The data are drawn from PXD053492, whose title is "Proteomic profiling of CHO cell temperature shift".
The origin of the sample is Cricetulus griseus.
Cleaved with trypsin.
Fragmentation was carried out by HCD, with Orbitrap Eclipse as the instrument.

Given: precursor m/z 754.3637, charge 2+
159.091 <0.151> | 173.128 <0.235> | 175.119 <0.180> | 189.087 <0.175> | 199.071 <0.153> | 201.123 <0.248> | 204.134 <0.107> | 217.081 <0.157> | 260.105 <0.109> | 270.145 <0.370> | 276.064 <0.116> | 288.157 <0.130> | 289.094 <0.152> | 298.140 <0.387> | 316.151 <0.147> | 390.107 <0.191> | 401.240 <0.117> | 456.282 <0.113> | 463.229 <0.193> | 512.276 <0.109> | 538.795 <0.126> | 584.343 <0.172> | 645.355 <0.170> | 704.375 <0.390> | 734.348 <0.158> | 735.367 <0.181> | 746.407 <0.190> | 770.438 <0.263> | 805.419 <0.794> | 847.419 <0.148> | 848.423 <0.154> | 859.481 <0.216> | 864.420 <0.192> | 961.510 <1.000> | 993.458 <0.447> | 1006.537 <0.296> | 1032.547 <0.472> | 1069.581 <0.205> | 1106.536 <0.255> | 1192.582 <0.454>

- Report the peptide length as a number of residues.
  15 residues in total.

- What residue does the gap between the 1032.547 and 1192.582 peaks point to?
  The spacing comes out at 160.035. That corresponds to cysteine (C) with carbamidomethylation, residue mass 160.031.

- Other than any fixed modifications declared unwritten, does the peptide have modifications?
  Yes. The peptide carries the following: carbamidomethylation on C4.

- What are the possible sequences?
  DTVC[+57.0215]AGVTGAINMAK
Match confidence: 0.99
Alternative assignments: none found

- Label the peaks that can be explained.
  m/z 189.087: a2
m/z 199.071: b2-H2O
m/z 201.123: y2-NH3
m/z 217.081: b2
m/z 260.105: int VC[+57.0215]
m/z 288.157: a3
m/z 289.094: int C[+57.0215]AG
m/z 298.140: b3-H2O
m/z 316.151: b3
m/z 463.229: y4
m/z 704.375: y7
m/z 805.419: y8
m/z 961.510: y10
m/z 1032.547: y11
m/z 1192.582: y12

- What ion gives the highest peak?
  That's y10 at m/z 961.510, in other words the last 10 residues (GVTGAINMAK), charge 1+.

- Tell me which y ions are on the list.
  y4, y7, y8, y10, y11 and y12.

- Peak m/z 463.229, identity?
  m/z 463.229 is assigned as y4, that is, the last 4 residues (NMAK), charge 1+.

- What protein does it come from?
  Perilipin-4 (Plin4, A0A3L7HKZ8), residues 199 to 213.